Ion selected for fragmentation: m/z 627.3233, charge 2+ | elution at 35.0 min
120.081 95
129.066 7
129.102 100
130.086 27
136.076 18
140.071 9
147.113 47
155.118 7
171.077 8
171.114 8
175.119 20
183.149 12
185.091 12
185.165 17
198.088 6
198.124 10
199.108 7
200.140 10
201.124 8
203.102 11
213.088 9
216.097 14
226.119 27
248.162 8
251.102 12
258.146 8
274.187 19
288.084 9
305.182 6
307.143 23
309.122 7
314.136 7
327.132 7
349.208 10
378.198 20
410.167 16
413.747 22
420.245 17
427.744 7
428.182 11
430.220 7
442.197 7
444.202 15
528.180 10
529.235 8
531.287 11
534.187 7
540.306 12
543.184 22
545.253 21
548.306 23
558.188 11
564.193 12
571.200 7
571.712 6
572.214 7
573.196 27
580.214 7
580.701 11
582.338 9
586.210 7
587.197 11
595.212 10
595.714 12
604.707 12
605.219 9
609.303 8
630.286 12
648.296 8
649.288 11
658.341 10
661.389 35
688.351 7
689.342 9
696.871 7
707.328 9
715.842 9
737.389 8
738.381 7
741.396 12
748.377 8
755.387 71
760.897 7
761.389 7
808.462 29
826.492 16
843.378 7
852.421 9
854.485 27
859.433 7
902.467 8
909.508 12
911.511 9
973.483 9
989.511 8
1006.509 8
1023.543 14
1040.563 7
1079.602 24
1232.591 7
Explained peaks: 147.113 (y1), 248.162 (y2), 349.208 (y3), 420.245 (y4), 548.306 (y5), 661.389 (y6), 808.462 (y7), 909.508 (y8), 1023.543 (y9), 129.102 (y1-H2O), 130.086 (y1-NH3), 531.287 (y5-NH3), 1006.509 (y9-NH3), 213.088 (b2-H2O), 327.132 (b3-H2O), 428.182 (b4-H2O), 203.102 (a2), 120.081 (immonium F)
Best candidate: ETNTFIQATTK (99%)
Mods: none; Molecular formula: C54H88N14O20; Bonds covered: 9 of 10; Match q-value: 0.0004; From protein: Ribonuclease A-domain domain-containing protein (A0A8C4EP39); Neutral mass: 1252.632 Da

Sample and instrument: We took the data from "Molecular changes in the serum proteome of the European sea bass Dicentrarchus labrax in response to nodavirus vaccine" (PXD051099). This one is from Dicentrarchus labrax. Conditions of this sample: material: blood serum. The enzyme used for digestion was trypsin. The instrument in this experiment was Orbitrap Exploris 480.